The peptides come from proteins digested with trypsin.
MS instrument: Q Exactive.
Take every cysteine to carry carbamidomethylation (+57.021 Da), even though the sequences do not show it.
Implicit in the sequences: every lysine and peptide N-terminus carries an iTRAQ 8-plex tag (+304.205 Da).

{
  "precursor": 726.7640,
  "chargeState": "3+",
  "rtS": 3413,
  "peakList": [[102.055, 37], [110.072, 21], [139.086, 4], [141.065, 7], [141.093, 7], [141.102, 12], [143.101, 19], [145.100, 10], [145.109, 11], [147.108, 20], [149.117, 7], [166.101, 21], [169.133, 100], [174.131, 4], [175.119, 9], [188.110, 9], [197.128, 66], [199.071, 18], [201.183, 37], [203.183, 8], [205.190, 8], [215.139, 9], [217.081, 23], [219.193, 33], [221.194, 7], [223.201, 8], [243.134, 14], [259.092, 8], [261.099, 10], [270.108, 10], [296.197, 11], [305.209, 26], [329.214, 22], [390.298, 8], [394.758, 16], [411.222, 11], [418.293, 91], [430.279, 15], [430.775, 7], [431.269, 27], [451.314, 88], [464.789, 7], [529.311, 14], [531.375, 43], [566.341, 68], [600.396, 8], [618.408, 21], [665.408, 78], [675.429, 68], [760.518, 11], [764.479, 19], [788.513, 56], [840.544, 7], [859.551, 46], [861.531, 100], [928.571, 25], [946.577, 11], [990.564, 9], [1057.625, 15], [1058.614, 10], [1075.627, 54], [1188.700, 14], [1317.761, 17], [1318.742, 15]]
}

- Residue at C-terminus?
  K, lysine.

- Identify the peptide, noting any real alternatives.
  {"IISGLASELEPVVDK": "99%"}

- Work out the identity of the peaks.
  102.055: imm(E) | 169.133: internal-PV-CO | 197.128: internal-PV | 199.071: internal-SE-H2O | 215.139: internal-EL-CO | 217.081: internal-SE | 243.134: internal-EL | 296.197: internal-PVV | 305.209: tag ion | 390.298: a1 | 411.222: internal-PVVD | 418.293: b1 | 431.269: y5²⁺ | 451.314: y1 | 531.375: b2 | 566.341: y2 | 600.396: b3-H2O | 618.408: b3 | 665.408: y3 | 675.429: b4 | 760.518: a5 | 764.479: y4 | 788.513: b5 | 859.551: b6 | 861.531: y5 | 928.571: b7-H2O | 946.577: b7 | 990.564: y6 | 1057.625: b8-H2O | 1075.627: b8 | 1188.700: b9 | 1317.761: b10

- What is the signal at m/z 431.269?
  The annotation at m/z 431.269 is y5²⁺, which stands for the last 5 residues (PVVDK), charge 2+.

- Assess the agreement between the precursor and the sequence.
  The calculated m/z equals 726.7662; accordingly, the error equals -3.1 ppm.